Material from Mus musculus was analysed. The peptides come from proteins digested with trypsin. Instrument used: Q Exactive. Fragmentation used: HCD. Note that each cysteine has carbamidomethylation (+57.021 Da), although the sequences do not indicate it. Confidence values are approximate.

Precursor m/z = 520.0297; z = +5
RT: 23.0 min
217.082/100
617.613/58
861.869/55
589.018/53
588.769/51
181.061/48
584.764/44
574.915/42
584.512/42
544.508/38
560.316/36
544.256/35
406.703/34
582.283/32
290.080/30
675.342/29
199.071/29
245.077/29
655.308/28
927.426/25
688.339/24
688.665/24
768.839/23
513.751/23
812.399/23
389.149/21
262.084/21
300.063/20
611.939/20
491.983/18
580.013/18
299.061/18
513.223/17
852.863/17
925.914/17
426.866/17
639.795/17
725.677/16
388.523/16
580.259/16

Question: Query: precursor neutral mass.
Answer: Computed: 2595.112 Da. Method: (m/z − 1.00728) × 5.

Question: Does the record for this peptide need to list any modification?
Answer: No modification to report.

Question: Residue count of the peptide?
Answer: It contains 21 residues.

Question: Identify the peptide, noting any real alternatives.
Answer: DECEVLKGEEEDHVDHDQERK, probability 99%

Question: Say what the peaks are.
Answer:
m/z 217.082: a2+
m/z 245.077: b2+
m/z 262.084: internal EC-CO
m/z 290.080: internal EC
m/z 388.523: y9+++
m/z 389.149: internal CEV
m/z 406.703: y6++
m/z 426.866: y10+++
m/z 513.751: y8++
m/z 560.316: y4+
m/z 574.915: y14+++
m/z 582.283: y9++
m/z 617.613: y15+++
m/z 639.795: y10++
m/z 655.308: y16+++
m/z 675.342: y5+
m/z 768.839: y12++
m/z 812.399: y6+
m/z 852.863: y14-H2O++
m/z 861.869: y14++
m/z 925.914: y15++
m/z 927.426: y7+

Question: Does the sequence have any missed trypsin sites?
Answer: Yes, 2; the enzyme did not cut after K7 and R20.